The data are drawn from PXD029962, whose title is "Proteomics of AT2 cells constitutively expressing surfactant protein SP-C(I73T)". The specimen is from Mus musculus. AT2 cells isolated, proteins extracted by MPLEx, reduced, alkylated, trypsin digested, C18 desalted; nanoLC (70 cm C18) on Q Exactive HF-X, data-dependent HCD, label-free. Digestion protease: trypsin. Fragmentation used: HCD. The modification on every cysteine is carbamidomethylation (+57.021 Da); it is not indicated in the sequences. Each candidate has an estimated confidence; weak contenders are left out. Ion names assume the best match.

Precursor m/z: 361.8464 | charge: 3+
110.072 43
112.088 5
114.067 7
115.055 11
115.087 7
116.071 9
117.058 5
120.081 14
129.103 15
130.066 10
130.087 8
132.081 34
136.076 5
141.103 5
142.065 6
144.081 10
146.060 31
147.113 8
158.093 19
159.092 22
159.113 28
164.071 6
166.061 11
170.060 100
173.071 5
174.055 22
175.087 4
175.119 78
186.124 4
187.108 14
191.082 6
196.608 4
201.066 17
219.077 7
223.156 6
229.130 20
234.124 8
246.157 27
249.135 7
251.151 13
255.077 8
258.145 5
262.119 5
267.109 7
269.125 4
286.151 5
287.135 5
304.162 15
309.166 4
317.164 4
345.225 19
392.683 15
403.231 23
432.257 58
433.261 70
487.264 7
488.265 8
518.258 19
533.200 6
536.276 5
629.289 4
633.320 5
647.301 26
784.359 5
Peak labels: 175.119 y1, 304.162 y2, 403.231 y3, 518.258 y4, 647.301 y5, 784.359 y6, 392.683 y6^2+, 158.093 y1-17, 286.151 y2-18, 287.135 y2-17, 629.289 y5-18, 110.072 imm(H), 112.088 imm(R-17), 159.092 imm(W)
ID: WIHEDVER (99%)
Mods: none
Elemental formula: C48H70N14O15
Calculated monoisotopic mass: 1082.5145 Da
Matched intensity: 29%
Bonds covered: 6 of 7
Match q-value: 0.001
Taxon: Mus musculus
Order not fixed by the main ion series: W1-I2